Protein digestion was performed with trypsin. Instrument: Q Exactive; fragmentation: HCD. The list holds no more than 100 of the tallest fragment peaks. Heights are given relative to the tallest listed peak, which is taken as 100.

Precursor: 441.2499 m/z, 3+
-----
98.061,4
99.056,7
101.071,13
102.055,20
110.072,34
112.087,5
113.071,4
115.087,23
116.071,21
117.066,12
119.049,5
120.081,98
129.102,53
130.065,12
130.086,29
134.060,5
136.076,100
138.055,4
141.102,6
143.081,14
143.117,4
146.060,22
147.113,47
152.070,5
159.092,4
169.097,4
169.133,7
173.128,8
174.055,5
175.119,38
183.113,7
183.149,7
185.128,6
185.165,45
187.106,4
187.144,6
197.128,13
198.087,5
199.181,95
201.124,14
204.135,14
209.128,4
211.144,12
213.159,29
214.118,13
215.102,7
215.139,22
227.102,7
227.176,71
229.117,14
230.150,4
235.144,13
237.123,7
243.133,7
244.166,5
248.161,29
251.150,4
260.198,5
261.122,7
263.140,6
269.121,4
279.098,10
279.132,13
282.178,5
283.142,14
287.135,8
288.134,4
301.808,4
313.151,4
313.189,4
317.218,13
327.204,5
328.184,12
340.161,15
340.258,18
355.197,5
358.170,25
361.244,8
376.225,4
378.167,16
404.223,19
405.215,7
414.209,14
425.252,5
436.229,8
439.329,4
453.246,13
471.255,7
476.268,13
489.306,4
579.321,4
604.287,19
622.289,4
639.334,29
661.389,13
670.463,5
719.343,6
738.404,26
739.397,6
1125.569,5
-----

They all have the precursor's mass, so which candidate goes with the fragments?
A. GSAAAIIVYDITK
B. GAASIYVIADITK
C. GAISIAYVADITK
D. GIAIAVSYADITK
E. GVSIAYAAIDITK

Best fit: A
Tally of matched b and y ions: 9 for A, 5 for B, 4 for C, 4 for D and 4 for E.

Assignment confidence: 99%
Peak assignments: imm(Y) = 136.076; y1-H2O = 129.102; y1 = 147.113; y2 = 248.161; y1-NH3 = 130.086; y5 = 639.334; y6 = 738.404; b5 = 358.170; y2-NH3++ = 116.071; int VYD = 378.167; b5-H2O = 340.161; y4 = 476.268; b6-H2O = 453.246; int AAA = 214.118; a2 = 117.066; y3 = 361.244; b4 = 287.135; b6 = 471.255; b3-H2O = 198.087; int AAAI = 327.204; y2-H2O = 230.150; int IVY = 376.225; b4-H2O = 269.121; int IIVY = 489.306